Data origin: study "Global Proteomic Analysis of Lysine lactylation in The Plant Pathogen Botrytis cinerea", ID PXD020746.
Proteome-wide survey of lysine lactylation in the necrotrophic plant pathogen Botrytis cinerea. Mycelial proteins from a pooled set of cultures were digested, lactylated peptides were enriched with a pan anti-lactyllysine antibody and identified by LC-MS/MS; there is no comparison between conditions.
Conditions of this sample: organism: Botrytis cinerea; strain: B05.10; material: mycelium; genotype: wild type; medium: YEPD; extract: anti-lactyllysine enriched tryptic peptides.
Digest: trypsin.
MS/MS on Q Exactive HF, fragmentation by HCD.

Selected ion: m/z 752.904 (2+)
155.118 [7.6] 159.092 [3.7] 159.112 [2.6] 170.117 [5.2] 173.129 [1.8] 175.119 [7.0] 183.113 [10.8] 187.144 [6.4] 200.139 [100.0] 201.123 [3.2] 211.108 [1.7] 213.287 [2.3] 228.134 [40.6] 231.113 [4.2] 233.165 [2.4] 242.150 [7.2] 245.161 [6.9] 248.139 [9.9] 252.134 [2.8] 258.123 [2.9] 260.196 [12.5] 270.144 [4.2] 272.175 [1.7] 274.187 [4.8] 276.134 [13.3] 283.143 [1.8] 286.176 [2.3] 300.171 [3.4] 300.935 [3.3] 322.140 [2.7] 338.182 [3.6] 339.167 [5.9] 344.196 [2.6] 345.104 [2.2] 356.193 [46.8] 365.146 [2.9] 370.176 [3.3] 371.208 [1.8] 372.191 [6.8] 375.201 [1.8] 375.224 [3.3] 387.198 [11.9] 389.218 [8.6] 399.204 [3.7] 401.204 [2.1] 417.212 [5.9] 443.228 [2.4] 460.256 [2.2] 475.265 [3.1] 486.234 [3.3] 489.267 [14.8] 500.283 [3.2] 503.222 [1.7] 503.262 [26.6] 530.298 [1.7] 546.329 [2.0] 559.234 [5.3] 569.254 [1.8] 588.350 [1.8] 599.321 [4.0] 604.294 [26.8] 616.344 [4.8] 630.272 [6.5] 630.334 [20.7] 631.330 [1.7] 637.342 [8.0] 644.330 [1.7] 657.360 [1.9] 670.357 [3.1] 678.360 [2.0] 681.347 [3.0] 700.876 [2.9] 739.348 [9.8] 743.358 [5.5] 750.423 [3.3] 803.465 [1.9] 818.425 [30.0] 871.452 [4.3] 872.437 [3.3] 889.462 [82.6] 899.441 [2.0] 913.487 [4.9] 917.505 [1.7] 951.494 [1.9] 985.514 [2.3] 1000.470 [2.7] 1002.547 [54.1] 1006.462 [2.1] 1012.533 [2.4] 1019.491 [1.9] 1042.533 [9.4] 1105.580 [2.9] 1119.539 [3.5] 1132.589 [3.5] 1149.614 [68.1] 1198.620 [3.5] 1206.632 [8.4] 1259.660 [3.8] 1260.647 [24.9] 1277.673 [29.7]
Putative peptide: NIQFIAK(+86.04)DNDIK
Posterior probability: 90%
Modifications: hydroxyisobutyrylation on K7
Molecular formula: C67H109N17O22
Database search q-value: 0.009
Neutral mass: 1503.793 Da
Cleavage: one end was not made by the enzyme
Residues whose order the peaks leave open: N1-I2, I11-K12
Ions assigned: 200.139: a2, 889.462: y7, 1149.614: y9, 1002.547: y8, 356.193: b3, 228.134: b2, 818.425: y6, 1277.673: y10, 604.294: y5, 503.262: b4, 1260.647: y10-NH3, 630.334: y10-H2O(2+), 489.267: y4, 276.134: QF internal, 260.196: y2, 248.139: QF-CO internal, 389.218: IQF internal, 242.150: IQ internal, 339.167: b3-NH3, 559.234: K(+86.04)DND internal, 616.344: b5, 871.452: y7-H2O, 599.321: b5-NH3, 1259.660: y10-H2O, 338.182: b3-H2O, 1132.589: y9-NH3, 872.437: y7-NH3, 375.224: y3, 486.234: b4-NH3, 670.357: b6-NH3, 475.265: a4, 286.176: AK(+86.04) internal, 985.514: y8-NH3, 460.256: QFIA internal, 345.104: DND internal, 401.204: y6-NH3(2+), 546.329: FIAK(+86.04) internal, 588.350: a5, 211.108: b2-NH3